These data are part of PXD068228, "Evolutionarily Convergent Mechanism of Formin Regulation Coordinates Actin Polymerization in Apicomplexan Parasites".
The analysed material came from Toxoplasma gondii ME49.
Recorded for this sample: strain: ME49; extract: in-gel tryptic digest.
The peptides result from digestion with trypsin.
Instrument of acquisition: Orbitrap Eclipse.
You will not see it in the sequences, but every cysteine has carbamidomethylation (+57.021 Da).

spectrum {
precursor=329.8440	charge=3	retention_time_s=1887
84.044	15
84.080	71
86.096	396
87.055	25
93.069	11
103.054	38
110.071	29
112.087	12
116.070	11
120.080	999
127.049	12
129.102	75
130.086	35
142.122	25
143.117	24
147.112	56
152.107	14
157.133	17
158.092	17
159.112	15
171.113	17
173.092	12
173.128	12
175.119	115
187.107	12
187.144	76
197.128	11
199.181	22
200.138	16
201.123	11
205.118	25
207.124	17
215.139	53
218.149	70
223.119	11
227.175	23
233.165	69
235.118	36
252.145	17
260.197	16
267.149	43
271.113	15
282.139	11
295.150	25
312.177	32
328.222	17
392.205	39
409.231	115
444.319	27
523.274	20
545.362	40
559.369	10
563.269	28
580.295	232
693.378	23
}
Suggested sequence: FFIGNPHR [high]
Modified residues: none
Mass error: +1.6 ppm
Intensity explained: 71%
Bond coverage: 6 of 7
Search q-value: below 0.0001
Source protein: Peptidase M16 inactive domain-containing protein (TGME49_227948, S8G6E0)
Residues whose order the peaks leave open: none
Marked peaks: 175.119 is y1, 312.177 is y2, 409.231 is y3, 205.118 is y3 2+, 523.274 is y4, 580.295 is y5, 693.378 is y6, 158.092 is y1-NH3, 295.150 is y2-NH3, 392.205 is y3-NH3, 563.269 is y5-NH3, 282.139 is y5-NH3 2+, 267.149 is a2, 143.117 is int(IG-CO), 171.113 is int(IG), 207.124 is int(PH-CO), 235.118 is int(PH), 86.096 is immonium L/I, 87.055 is immonium N, 110.071 is immonium H, 112.087 is immonium R-NH3, 120.080 is immonium F